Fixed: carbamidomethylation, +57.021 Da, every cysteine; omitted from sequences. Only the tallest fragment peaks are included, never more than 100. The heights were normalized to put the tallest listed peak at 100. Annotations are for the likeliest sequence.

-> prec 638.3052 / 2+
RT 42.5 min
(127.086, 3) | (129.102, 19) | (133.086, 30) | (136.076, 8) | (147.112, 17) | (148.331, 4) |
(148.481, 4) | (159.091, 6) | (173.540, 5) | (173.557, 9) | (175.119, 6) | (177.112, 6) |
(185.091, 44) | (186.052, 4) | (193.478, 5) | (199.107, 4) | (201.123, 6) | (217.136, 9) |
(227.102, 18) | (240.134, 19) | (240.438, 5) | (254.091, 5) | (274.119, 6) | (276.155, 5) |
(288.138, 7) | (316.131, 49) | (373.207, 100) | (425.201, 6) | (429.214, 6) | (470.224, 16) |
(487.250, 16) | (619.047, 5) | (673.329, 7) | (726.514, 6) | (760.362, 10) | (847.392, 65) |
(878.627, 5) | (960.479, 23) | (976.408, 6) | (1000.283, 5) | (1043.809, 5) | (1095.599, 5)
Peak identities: [(147.112, "y1 +K"), (276.155, "y2 +E"), (373.207, "y3 +P"), (487.250, "y4 +N"), (673.329, "y5 +W"), (760.362, "y6 +S"), (847.392, "y7 +S"), (960.479, "y8 +I"), (185.091, "b2 +(+42.01)-AA"), (316.131, "b3 +M"), (429.214, "b4 +I"), (129.102, "y1-H2O"), (470.224, "y4-NH3"), (288.138, "a3"), (199.107, "internal PE-CO"), (201.123, "internal IS"), (227.102, "internal PE"), (274.119, "internal SW"), (159.091, "Imm-W")]
Peptide candidates:
- (+42.01)-AAMISSWNPEK 0.99
Mods: acetylation on the N-terminus
Calculated monoisotopic mass: 1274.5965 Da
Precursor error: -0.5 ppm
Observed mass: 1274.596 Da
Residues whose order the peaks leave open: A1-A2

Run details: Digestion protease: trypsin. Measured on Orbitrap Fusion.